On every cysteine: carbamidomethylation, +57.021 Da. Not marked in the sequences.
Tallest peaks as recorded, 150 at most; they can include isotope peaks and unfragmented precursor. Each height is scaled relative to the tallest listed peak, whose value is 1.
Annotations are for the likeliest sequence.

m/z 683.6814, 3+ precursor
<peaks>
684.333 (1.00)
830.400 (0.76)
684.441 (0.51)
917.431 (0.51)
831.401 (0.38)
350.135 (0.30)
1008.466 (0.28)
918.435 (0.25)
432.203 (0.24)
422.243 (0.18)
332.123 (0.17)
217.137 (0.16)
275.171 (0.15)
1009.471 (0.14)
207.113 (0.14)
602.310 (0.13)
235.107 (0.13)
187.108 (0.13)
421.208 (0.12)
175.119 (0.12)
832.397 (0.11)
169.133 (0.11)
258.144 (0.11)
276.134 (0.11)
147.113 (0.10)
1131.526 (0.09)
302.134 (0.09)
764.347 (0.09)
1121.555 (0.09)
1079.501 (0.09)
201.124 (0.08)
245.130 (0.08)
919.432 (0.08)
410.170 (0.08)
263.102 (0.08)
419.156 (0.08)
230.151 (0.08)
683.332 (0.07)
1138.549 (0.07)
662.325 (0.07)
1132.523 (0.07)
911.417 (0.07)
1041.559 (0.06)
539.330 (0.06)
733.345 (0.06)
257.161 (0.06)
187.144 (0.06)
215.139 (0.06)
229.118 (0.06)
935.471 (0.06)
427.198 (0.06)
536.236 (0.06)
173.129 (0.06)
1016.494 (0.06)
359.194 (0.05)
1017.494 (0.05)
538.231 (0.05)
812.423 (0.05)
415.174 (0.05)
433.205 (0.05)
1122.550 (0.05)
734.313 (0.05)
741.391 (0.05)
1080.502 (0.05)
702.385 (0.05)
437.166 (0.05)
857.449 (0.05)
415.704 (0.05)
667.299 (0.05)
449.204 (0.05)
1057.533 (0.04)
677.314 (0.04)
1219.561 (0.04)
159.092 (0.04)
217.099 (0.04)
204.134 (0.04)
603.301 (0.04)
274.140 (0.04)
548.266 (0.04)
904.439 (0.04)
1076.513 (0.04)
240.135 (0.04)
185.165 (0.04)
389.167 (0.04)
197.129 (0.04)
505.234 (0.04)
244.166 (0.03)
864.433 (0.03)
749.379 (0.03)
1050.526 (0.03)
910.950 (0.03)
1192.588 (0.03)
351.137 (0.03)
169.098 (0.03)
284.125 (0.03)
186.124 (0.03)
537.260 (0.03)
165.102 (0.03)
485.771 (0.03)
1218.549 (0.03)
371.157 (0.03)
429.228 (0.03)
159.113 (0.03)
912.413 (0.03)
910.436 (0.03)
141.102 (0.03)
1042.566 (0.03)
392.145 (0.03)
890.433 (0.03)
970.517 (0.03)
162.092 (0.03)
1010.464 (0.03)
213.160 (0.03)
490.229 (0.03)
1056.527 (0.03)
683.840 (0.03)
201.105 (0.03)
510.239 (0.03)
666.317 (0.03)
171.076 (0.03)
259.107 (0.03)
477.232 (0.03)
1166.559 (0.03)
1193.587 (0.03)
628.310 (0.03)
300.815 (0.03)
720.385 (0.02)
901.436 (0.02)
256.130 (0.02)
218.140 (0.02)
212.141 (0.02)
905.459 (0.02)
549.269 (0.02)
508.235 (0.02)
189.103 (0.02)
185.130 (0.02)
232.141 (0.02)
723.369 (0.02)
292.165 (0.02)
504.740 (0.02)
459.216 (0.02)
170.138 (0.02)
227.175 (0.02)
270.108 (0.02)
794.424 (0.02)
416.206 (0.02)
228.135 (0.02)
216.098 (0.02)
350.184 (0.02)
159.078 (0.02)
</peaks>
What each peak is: 1008.466 (y10); 275.171 (y3); 1009.471 (y10 M+1); 602.310 (b5-17); 187.108 (y2-17); 258.144 (y3-17); 147.113 (y1); 764.347 (y8); 1079.501 (y11); 230.151 (b2); 911.417 (y9); 1041.559 (b9); 257.161 (y3-18); 359.194 (b3); 1080.502 (y11 M+1); 702.385 (b6-18); 857.449 (b7); 677.314 (y7); 204.134 (y2); 548.266 (y6); 1192.588 (y12); 186.124 (y2-18); 485.771 (b8^2+); 429.228 (b7^2+); 912.413 (y9 M+1); 910.436 (y17^2+); 1042.566 (b9 M+1); 970.517 (b8); 477.232 (y5); 1193.587 (y12 M+1); 720.385 (b6); 901.436 (y17-18^2+); 212.141 (b2-18); 549.269 (y6 M+1); 504.740 (y10^2+); 459.216 (y5-18)
Proposed sequence: TKEIFTHLAPFSEASDAGK - secure, 99%
Modifications: none | Intensity explained: 19% | Observed mass: 2048.022 Da | Order not shown by the fragments: T1-K2, I4-T6, S15-D16
Likely also present: FSDVSPMGLPCR/2 at m/z 683.32, with 175.119 (y1); 235.107 (b2); 350.135 (b3); 432.203 (y3); 449.204 (b4); 536.236 (b5); 733.345 (y6); 830.400 (y7); 917.431 (y8); 1131.526 (y10)

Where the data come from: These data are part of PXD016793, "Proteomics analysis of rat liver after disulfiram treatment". Species of origin: Rattus norvegicus. Sample conditions: strain: Sprague-Dawley; material: liver; treatment: disulfiram; dose: 100 mg/kg body weight; medium: standard diet; time: 12 weeks. The digesting enzyme was trypsin. Setup: Q Exactive, HCD.